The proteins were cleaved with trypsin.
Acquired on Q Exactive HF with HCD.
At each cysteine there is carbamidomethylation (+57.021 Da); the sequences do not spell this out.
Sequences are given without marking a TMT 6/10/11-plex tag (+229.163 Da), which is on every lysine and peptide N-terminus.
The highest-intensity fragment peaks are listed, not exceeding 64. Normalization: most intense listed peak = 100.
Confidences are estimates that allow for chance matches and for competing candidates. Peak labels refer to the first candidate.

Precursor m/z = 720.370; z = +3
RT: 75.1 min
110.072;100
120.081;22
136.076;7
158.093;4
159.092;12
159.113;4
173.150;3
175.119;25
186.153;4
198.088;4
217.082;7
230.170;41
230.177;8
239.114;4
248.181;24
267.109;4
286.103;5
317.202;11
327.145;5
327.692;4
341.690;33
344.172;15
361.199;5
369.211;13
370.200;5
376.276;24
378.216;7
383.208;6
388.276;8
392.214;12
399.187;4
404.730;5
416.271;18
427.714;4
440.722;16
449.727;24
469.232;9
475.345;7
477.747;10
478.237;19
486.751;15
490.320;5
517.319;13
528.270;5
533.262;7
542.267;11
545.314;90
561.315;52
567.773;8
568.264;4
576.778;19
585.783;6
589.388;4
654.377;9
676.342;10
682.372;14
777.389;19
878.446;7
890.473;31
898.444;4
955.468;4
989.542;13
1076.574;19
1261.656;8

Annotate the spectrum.
y1 +R 175.119 | y2 +W 361.199 | y4 +SL 561.315 | y5 +D 676.342 | y6 +T 777.389 | y7 +L 890.473 | y8 +V 989.542 | y9 +S 1076.574 | y11 +GQ 1261.656 | b1 +S 317.202 | b2 +V 416.271 | b3 +E 545.314 | b4 +H 682.372 | b4++ 341.690 | b5++ +T 392.214 | b6 +D 898.444 | b6++ 449.727 | b7 +G 955.468 | b7++ 478.237 | b8++ +Q 542.267 | b9++ +S 585.783 | y1-NH3 158.093 | y2-NH3 344.172 | b5-H2O++ 383.208 | b6-H2O++ 440.722 | b7-H2O++ 469.232 | b8-H2O++ 533.262 | b9-H2O++ 576.778 | a2 388.276 | a3 517.319 | a4 654.377 | internal-TD 217.082 | internal-HT 239.114 | internal-EH 267.109 | imm(H) 110.072 | imm(W) 159.092 | tag ion 230.170

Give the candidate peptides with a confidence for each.
SVEHTDGQSVLTDSLWR (confidence 99%)

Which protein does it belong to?
Sorting nexin-4 (SNX4, O95219), residues 89 to 105.